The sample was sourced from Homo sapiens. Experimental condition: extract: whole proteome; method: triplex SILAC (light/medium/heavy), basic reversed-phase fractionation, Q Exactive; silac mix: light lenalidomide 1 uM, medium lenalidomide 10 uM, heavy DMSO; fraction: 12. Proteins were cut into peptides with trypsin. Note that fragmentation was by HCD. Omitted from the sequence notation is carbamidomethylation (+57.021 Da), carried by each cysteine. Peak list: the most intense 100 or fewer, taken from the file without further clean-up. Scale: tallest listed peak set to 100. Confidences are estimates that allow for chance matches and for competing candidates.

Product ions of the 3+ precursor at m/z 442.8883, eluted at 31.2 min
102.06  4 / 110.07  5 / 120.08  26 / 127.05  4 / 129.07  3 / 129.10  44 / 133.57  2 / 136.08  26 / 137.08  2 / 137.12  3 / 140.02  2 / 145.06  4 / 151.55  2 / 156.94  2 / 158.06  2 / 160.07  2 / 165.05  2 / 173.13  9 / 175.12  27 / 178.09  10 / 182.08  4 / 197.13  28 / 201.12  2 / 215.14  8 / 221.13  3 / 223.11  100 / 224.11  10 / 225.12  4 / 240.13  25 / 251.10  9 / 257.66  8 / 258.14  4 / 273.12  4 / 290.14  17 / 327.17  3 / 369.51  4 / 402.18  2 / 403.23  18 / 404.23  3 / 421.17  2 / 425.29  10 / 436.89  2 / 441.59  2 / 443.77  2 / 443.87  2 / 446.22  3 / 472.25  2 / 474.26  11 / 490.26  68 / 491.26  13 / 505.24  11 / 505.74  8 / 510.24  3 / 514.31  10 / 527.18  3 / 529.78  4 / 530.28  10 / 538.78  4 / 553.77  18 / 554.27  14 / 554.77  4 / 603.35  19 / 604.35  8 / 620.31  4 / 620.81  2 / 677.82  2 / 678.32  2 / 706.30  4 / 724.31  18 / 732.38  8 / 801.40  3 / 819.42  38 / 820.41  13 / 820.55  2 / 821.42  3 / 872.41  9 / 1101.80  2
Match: SYEKSELSLDR
Probability correct: 99%
PTMs: none
Chemical formula: C56H91N15O22
Calculated mass: 1325.6463 Da
Share of listed intensity explained: 61%
Source protein: DNA-directed RNA polymerase I subunit RPA1 (POLR1A, O95602)
Neutral mass: 1325.643 Da
Order not fixed by the main ion series: none
Fragment assignments:
102.06 imm(E)
136.08 imm(Y)
137.08 imm(Y)+i
173.13 int(LS-CO)
175.12 y1
201.12 int(LS)
223.11 a2
224.11 a2+i
240.13 int(EK-H2O)
251.10 b2
258.14 int(EK)
273.12 y2-NH3
290.14 y2
403.23 y3
404.23 y3+i
436.89 parent-H2O³⁺
472.25 y4-H2O
474.26 y8²⁺
490.26 y4
491.26 y4+i
529.78 y9-H2O²⁺
530.28 y9-NH3²⁺
538.78 y9²⁺
603.35 y5
604.35 y5+i
620.31 y10²⁺
620.81 y10²⁺+i
706.30 b6-H2O
724.31 b6
732.38 y6
801.40 y7-H2O
819.42 y7